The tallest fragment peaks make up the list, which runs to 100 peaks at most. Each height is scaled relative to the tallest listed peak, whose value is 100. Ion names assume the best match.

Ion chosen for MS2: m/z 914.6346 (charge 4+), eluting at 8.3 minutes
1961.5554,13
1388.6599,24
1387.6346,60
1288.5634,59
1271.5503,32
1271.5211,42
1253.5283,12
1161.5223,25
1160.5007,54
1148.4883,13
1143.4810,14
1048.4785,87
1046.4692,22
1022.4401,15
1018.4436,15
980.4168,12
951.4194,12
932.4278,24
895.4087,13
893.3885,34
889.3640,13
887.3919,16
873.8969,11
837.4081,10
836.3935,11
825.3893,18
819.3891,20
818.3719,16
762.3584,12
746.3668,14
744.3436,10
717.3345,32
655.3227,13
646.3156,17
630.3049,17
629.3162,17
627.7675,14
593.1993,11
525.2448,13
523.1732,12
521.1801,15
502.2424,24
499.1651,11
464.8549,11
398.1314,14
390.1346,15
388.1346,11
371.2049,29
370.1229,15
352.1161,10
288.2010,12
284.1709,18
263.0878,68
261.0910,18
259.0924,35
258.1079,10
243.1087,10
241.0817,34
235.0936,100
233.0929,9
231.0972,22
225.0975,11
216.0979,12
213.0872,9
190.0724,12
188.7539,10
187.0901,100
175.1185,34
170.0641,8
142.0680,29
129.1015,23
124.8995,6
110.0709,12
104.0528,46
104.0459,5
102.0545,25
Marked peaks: y2 +HK (284.1709), y3 +S (371.2049), y4 +M (502.2424), y5 +Q (630.3049), y6 +S (717.3345), y7 +T (818.3719), y8 +N (932.4278), y9 +N (1046.4692), y10 +N (1160.5007), y11 +Q (1288.5634), y12 +V (1387.6346), y14+++ +SV (525.2448), b2 +MM (263.0878), b4 +ME (523.1732), b7 +EKI (893.3885), b8 +E (1022.4401), y1-H2O (129.1015), y4-NH3++ (243.1087), y10-NH3 (1143.4810), y11-NH3 (1271.5503), a2 (235.0936), int NT (216.0979), int SH (225.0975), int EE-CO (231.0972), int ME-CO (233.0929), int EE-H2O (241.0817), int EE (259.0924), int ME (261.0910), int EEE-H2O (370.1229), int EEE (388.1346), int MEE (390.1346), immonium E (102.0545), immonium M (104.0528), immonium H (110.0709)
First choice: MMMEEKIEEEEEEENGDSVVQNNNTSQMSHK [99%]
PTMs: none | Chemical formula: C144H231N41O62S4 | Monoisotopic mass: 3654.5066 Da | Precursor error: +0.7 ppm | Intensity explained: 55% | Backbone bonds with an ion: 16 of 30 | Measured neutral mass: 3654.509 Da

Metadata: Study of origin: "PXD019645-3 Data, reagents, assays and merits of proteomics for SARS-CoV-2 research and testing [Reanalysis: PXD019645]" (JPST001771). The digesting enzyme was trypsin. Acquisition instrument: Orbitrap Fusion Lumos.